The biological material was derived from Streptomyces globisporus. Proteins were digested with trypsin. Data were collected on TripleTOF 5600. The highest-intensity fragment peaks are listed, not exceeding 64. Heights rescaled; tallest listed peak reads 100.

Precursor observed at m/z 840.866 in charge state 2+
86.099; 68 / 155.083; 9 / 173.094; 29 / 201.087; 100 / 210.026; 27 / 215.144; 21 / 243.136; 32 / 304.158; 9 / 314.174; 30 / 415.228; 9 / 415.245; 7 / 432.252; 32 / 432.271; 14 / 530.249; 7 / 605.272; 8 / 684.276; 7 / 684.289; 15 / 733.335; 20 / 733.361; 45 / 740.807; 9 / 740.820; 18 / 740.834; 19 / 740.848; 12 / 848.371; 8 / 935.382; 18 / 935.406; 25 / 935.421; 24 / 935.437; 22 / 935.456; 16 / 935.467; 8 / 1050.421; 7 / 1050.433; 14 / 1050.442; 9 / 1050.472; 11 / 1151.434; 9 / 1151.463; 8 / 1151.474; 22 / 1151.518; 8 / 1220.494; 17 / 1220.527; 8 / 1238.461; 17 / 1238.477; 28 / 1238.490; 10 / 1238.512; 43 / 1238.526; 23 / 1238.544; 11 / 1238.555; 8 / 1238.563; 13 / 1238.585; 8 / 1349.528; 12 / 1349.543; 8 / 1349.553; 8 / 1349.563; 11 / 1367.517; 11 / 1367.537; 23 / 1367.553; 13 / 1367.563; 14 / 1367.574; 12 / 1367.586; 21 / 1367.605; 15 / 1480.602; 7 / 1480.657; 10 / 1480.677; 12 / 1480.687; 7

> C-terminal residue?
Lysine (K)

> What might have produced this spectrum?
AEIESTDSDWDREK
How sure: very high, 99%

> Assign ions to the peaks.
432.25 y3, 733.36 y5, 935.42 y7, 1050.44 y8, 1238.53 y10, 1367.57 y11, 684.29 y11 2+, 1480.66 y12, 740.83 y12 2+, 201.09 b2, 314.17 b3, 530.25 b5, 415.23 y3-NH3, 1220.53 y10-H2O, 1349.56 y11-H2O, 173.09 a2, 243.14 EI internal, 86.10 imm. L/I

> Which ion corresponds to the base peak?
m/z: 201.087 | Ion: b2 | Description: the first 2 residues (AE), charge 1+